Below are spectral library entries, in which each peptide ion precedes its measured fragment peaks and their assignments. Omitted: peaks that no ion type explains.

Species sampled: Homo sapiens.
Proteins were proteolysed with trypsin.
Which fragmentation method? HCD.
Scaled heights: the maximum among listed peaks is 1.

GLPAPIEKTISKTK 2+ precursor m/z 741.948
(129.1023,0.66) (y1-H2O)
(130.0863,0.12) (y1-NH3)
(141.1021,0.47) (int PA-CO)
(143.1178,0.35) (a2)
(147.1127,0.20) (y1)
(169.0969,0.46) (int PA)
(171.1126,0.12) (b2)
(183.1491,0.54) (int LP-CO)
(211.1438,0.20) (int LP)
(216.1327,0.08) (int SK)
(230.1495,0.09) (y2-H2O)
(240.1340,0.18) (int EK-H2O)
(248.1602,0.23) (y2)
(258.1446,0.06) (int EK)
(266.1492,0.06) (int PAP)
(268.1652,0.30) (b3)
(340.1857,0.19) (int PIE)
(463.2876,0.13) (y4)
(468.2822,0.15) (int PIEK)
(563.8448,0.21) (y10-H2O 2+)
(569.3308,0.08) (int PIEKT)
(572.8500,1.00) (y10 2+)
(576.3717,0.07) (y5)
(608.3691,0.16) (y11 2+)
(656.8941,0.33) (y12 2+)
(677.4183,0.21) (y6)
(682.4134,0.09) (int PIEKTI)
(805.5075,0.17) (y7)
(934.5583,0.30) (y8)
(1047.6390,0.10) (y9)
(1126.6852,0.06) (y10-H2O)
(1144.6931,0.49) (y10)
(1215.7302,0.10) (y11)
(1312.7845,0.08) (y12)
Posterior probability: 99%

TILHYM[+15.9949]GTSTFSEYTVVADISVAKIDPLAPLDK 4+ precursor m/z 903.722
(120.0816,0.42) (imm. F)
(129.1032,0.06) (y1-H2O)
(136.0763,0.27) (imm. Y)
(187.1451,0.14) (a2)
(201.1244,0.05) (int TV)
(247.1085,0.10) (int YT-H2O)
(262.1407,0.11) (y2)
(265.1194,0.10) (int YT)
(326.1733,0.11) (int IDP)
(380.1480,0.05) (int SEY)
(467.2303,0.05) (b8 2+)
(472.2783,0.79) (y4)
(543.3165,0.12) (y5)
(552.2653,0.09) (b10-H2O 2+)
(625.7986,0.10) (b11-H2O 2+)
(669.3204,0.13) (b12-H2O 2+)
(683.9023,0.13) (y13 2+)
(733.8375,0.13) (b13-H2O 2+)
(753.4529,0.68) (y7)
(775.3857,0.13) (b6)
(797.9635,0.20) (y15 2+)
(833.4783,0.46) (y16 2+)
(865.8918,0.16) (b15-H2O 2+)
(866.3920,0.23) (b15-H2O 2+ 13C)
(868.4837,0.19) (y8)
(883.0124,0.84) (y17 2+)
(883.5149,1.00) (y17 2+ 13C)
(915.4352,0.13) (b8-H2O)
(932.5465,0.53) (y18 2+)
(933.0476,0.66) (y18 2+ 13C)
(981.5618,0.17) (y9)
(983.0724,0.71) (y19 2+)
(1002.4780,0.08) (b9-H2O)
(1064.6021,0.39) (y20 2+)
(1103.5120,0.16) (b10-H2O)
(1109.6641,0.11) (y10)
(1120.6217,0.11) (y21-NH3 2+)
(1129.1237,0.14) (y21 2+)
(1172.6295,0.23) (y22 2+)
(1180.7053,0.17) (y11)
(1268.5962,0.14) (b11)
(1366.7997,0.13) (y13)
(1484.6691,0.18) (b13)
Posterior probability: 99%

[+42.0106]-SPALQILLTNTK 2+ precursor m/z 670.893
(129.1025,0.08) (y1-H2O)
(130.0865,0.04) (y1-NH3)
(141.1024,0.23) (int PA-CO)
(147.1132,0.09) (y1)
(169.0974,0.57) (int PA)
(209.0923,0.33) (b2-H2O)
(214.1555,0.04) (int LQ-CO)
(216.0984,0.06) (int TN)
(227.1030,0.39) (b2)
(227.1755,0.05) (int IL)
(242.1504,0.17) (int LQ)
(248.1609,0.17) (y2)
(270.1451,0.08) (a3)
(280.1297,0.04) (b3-H2O)
(282.1817,0.33) (int PAL)
(298.1400,1.00) (b3)
(313.1887,0.03) (int ALQ)
(317.1457,0.04) (int TNT)
(345.1762,0.08) (y3-NH3)
(355.2346,0.11) (int LQI)
(362.2039,0.37) (y3)
(393.2136,0.03) (b4-H2O)
(410.2405,0.63) (int PALQ)
(411.2242,0.35) (b4)
(430.2320,0.03) (int LTNT)
(445.2414,0.04) (y4-H2O)
(446.2254,0.07) (y4-NH3)
(456.7814,0.05) (y8-H2O 2+)
(463.2517,0.64) (y4)
(468.3173,0.05) (int LQIL)
(523.3251,0.21) (int PALQI)
(539.2836,0.17) (b5)
(558.3267,0.09) (y5-H2O)
(559.3140,0.04) (y5-NH3)
(576.3361,0.55) (y5)
(597.3658,0.08) (y11-H2O 2+)
(597.8626,0.11) (y11-NH3 2+)
(606.3727,0.60) (y11 2+)
(636.4105,0.13) (int PALQIL)
(652.3652,0.22) (b6)
(689.4202,0.78) (y6)
(765.4476,0.05) (b7)
(784.4886,0.08) (y7-H2O)
(802.5043,0.73) (y7)
(912.5515,0.09) (y8-H2O)
(913.5387,0.34) (y8-NH3)
(930.5633,0.72) (y8)
(1026.6246,0.06) (y9-NH3)
(1043.6478,0.46) (y9)
(1114.6864,0.21) (y10)
Posterior probability: 99%